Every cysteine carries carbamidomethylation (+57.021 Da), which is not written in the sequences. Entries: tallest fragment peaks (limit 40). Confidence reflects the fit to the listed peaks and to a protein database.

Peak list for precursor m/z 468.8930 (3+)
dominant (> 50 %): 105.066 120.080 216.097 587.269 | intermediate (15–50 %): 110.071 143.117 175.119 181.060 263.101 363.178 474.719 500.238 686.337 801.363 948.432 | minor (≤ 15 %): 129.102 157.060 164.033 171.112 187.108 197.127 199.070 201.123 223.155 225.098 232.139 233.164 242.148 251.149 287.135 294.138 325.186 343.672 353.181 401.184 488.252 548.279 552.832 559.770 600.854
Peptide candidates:
1. SQAGLFDVSHMGR	99%
PTMs: none; Calculated monoisotopic mass: 1403.6616 Da; Protein: Aminomethyltransferase (gcvT, A0A0K2G6S5); Residues: 41-53; Protein's organism: Nitrospira moscoviensis; Neutral mass: 1403.657 Da; Residues the ladder does not order: S1-Q2, G4-L5
Annotated peaks:
mz,ion
110.071,imm(H)
120.080,imm(F)
143.117,int. GL-CO
171.112,int. GL
175.119,y_1+
187.108,int. VS
199.070,b_2-NH3+
216.097,b_2+
225.098,int. SH
232.139,y_2+
242.148,int. AGL
263.101,int. FD
287.135,b_3+
294.138,y_5++
343.672,y_6++
363.178,y_3+
401.184,y_7++
474.719,y_8++
500.238,y_4+
559.770,y_10++
587.269,y_5+
686.337,y_6+
801.363,y_7+
948.432,y_8+

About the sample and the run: The sample under study is from Nitrospira moscoviensis. Conditions of this sample: run type: fraction series; strain: M-1; genome: NZ_CP011801.1; material: cells; medium: NOB mineral salts medium with nitrite; setting: membrane bioreactor, steady state; extract: soluble protein fraction, high pH reversed-phase fractionated; fraction: high pH fraction 8. Cleaved with trypsin. The data come from Q Exactive.